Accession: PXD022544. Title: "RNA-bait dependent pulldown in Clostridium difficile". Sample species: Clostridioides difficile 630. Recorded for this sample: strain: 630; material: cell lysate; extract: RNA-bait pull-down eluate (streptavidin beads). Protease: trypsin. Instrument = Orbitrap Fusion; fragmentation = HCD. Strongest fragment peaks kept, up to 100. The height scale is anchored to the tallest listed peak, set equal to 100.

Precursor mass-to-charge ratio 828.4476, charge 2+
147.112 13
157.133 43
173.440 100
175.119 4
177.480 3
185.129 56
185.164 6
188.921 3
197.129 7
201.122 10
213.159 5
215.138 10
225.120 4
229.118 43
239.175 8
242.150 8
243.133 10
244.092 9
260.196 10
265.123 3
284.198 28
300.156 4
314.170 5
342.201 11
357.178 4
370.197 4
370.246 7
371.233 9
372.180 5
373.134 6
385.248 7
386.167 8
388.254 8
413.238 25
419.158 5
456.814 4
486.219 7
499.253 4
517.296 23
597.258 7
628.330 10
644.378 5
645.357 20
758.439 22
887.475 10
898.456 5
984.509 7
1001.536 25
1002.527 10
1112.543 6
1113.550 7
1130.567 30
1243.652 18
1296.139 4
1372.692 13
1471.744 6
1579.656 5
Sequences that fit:
- AIVEIENELQEQIK - almost certain, 99%
PTMs: none; Calculated mass: 1654.8778 Da; Error: +1.7 ppm; Share of listed intensity explained: 73%; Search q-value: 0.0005; Protein match: UvrABC system protein B (uvrB, Q180R0); Location: 257-270; Protein's organism: Clostridioides difficile
Explained peaks: y1 = 147.11, a2 = 157.13, b2 = 185.13, internal-IV-CO = 185.16, internal-VE-CO = 201.12, internal-IV = 213.16, internal-EI-CO = 215.14, internal-VE = 229.12, internal-LQ = 242.15, internal-EI = 243.13, internal-EN = 244.09, y2 = 260.20, b3 = 284.20, internal-IVE = 342.20, internal-IEN = 357.18, y3-H2O = 370.25, y3-NH3 = 371.23, internal-ENE = 373.13, internal-QEQ = 386.17, y3 = 388.25, b4 = 413.24, internal-EIEN = 486.22, internal-LQEQ = 499.25, y4 = 517.30, y5-NH3 = 628.33, y5 = 645.36, y6 = 758.44, y7 = 887.48, b8 = 898.46, y8-NH3 = 984.51, y8 = 1001.54, y9-H2O = 1112.54, y9-NH3 = 1113.55, y9 = 1130.57, y10 = 1243.65, y11 = 1372.69, y12 = 1471.74